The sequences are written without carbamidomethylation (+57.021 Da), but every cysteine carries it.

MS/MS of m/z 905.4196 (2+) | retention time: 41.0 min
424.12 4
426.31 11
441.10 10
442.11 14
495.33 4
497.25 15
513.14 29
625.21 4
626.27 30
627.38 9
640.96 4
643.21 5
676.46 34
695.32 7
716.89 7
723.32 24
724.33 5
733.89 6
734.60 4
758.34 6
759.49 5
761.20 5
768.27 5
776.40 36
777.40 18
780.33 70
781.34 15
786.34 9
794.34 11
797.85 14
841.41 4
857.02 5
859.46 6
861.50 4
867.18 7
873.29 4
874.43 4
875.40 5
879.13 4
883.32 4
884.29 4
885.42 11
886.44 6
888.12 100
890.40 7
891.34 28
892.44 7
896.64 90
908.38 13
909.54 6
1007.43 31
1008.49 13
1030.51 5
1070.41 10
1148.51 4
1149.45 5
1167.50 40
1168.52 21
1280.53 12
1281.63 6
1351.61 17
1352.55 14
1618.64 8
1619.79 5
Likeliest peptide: QSGADALCVQGPEAGGHR [0.99]
Mods: only the fixed ones
Formula: C72H116N26O27S
Theoretical neutral mass: 1808.8224 Da
Precursor error: +1.2 ppm
Explained intensity: 71%
Bond coverage: 12 of 17
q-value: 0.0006
Source protein: Probable nitronate monooxygenase (HNR31_002950, A0A7V9Z8S3)
Residues: 158-175
Species: Thermaerobacillus caldiproteolyticus
Neutral mass: 1808.825 Da
Order taken from the database: G3-A4, P12-E13, G15-R18
Annotation: 426.31 = y4, 441.10 = b5-18, 442.11 = b5-17, 497.25 = y5, 513.14 = b6-17, 625.21 = b7-18, 626.27 = y6 or b7-17, 640.96 = y12^2, 643.21 = b7, 676.46 = y13^2, 723.32 = y7, 724.33 = y7 13C, 733.89 = y14^2, 780.33 = y8, 781.34 = y8 13C, 786.34 = b8-17, 797.85 = y16^2, 841.41 = y17^2, 885.42 = b9-17, 886.44 = b9-17 13C, 890.40 = y9-18, 891.34 = y9-17, 892.44 = y9-17 13C, 896.64 = precursor-18^2, 908.38 = y9, 909.54 = y9 13C, 1007.43 = y10, 1008.49 = y10 13C, 1030.51 = b10, 1070.41 = b11-17, 1149.45 = y11-18, 1167.50 = y11, 1168.52 = y11 13C, 1280.53 = y12, 1281.63 = y12 13C, 1351.61 = y13, 1352.55 = y13 13C, 1618.64 = b17-17, 1619.79 = b17-17 13C

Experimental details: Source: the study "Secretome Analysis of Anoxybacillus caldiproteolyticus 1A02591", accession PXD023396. The sample is from Thermaerobacillus caldiproteolyticus. Secreted proteases of a thermophilic deep-sea hydrothermal vent bacterium were surveyed to understand its role in organic nitrogen degradation. The strain was grown in casein medium and the culture supernatant proteome was analysed in a single run. The sample: strain: 1A02591; material: culture supernatant (secretome); medium: casein medium (0.3% casein, 0.2% yeast extract, artificial seawater, pH 7.5); time: 12 h growth at 55°C; extract: TCA/acetone precipitated proteins, trypsin digest; genome: JAEILW000000000. Protease for the digest: trypsin. MS instrument: LTQ Orbitrap Elite | fragmentation: CID. Expect fragment mass errors of up to 0.5 m/z.